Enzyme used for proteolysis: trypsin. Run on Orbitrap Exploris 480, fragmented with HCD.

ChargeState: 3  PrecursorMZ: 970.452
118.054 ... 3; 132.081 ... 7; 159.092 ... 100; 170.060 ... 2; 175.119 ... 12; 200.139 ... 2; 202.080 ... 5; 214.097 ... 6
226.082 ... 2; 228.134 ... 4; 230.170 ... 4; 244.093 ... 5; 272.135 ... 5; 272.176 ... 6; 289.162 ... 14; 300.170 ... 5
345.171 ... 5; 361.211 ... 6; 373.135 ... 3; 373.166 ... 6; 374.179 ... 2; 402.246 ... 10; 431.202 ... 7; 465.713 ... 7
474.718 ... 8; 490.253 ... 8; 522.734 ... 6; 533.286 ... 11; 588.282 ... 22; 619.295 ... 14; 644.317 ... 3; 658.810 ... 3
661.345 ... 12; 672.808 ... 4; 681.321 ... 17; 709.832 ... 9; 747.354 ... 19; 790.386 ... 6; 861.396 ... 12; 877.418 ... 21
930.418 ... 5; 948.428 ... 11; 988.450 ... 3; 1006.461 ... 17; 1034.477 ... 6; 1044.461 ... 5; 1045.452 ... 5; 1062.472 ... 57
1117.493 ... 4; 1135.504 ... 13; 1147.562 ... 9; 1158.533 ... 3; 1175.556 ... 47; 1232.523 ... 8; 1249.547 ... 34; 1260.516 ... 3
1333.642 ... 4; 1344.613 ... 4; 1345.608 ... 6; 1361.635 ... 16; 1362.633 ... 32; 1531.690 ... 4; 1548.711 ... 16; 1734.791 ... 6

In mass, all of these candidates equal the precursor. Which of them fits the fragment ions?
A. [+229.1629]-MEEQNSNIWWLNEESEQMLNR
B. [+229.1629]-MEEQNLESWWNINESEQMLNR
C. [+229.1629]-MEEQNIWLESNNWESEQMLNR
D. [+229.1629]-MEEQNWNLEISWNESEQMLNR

Option A.

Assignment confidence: 99%
Interpreted peaks: {"imm(W)": 159.09, "y1": 175.12, "internal-NI-CO": 200.14, "internal-NE-H2O": 226.08, "internal-NI": 228.13, "whole tag": 230.17, "internal-NE": 244.09, "y2-NH3": 272.14, "internal-IW-CO": 272.18, "y2": 289.16, "internal-IW": 300.17, "internal-WW-CO": 345.17, "b1": 361.21, "internal-NEE": 373.14, "internal-WW": 373.17, "y3": 402.25, "b2": 490.25, "y4": 533.29, "b3": 619.30, "y5-NH3": 644.32, "y5": 661.35, "y11-H2O^2": 672.81, "b4": 747.35, "y6": 790.39, "b5": 861.40, "y7": 877.42, "b6-H2O": 930.42, "b6": 948.43, "y8-H2O": 988.45, "y8": 1006.46, "a7": 1034.48, "b7-H2O": 1044.46, "b7-NH3": 1045.45, "b7": 1062.47, "y9-H2O": 1117.49, "y9": 1135.50, "a8": 1147.56, "b8-NH3": 1158.53, "b8": 1175.56, "y10-NH3": 1232.52, "y10": 1249.55, "a9": 1333.64, "b9-NH3": 1344.61, "y11-NH3": 1345.61, "b9": 1361.64, "y11": 1362.63, "y12-NH3": 1531.69, "y12": 1548.71, "y13": 1734.79}